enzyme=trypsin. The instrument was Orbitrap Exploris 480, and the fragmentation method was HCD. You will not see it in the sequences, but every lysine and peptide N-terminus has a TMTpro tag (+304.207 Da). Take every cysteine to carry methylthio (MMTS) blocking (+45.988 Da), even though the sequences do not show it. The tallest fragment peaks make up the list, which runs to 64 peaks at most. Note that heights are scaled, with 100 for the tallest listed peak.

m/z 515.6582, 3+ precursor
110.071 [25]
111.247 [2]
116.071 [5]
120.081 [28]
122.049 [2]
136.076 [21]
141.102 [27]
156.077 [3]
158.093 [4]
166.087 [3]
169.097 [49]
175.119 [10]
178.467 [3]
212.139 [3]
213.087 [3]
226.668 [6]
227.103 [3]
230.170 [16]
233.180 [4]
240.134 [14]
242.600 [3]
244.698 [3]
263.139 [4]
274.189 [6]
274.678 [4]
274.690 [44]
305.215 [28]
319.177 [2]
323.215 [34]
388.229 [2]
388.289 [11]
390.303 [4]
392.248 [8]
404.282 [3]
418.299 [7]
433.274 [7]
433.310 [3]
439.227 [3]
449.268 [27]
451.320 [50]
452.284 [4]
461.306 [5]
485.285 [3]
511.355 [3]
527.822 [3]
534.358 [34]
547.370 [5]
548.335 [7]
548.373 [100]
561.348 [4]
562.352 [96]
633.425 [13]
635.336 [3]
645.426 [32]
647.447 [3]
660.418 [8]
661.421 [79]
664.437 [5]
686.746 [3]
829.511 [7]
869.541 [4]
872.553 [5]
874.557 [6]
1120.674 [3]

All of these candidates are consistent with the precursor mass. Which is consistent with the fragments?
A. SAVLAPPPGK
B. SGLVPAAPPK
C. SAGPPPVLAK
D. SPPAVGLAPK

The answer is B, SGLVPAAPPK.

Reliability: secure
What each peak is: y1 +K 451.320; y2 +P 548.373; y2^2+ 274.690; y3 +P 645.426; y3^2+ 323.215; b1 +S 392.248; b2 +G 449.268; b3 +L 562.352; b4 +V 661.421; b6 +PA 829.511; y1-H2O 433.310; a3 534.358; a4 633.425; int. PA-CO 141.102; int. PA 169.097; int. PAA 240.134; tag ion 305.215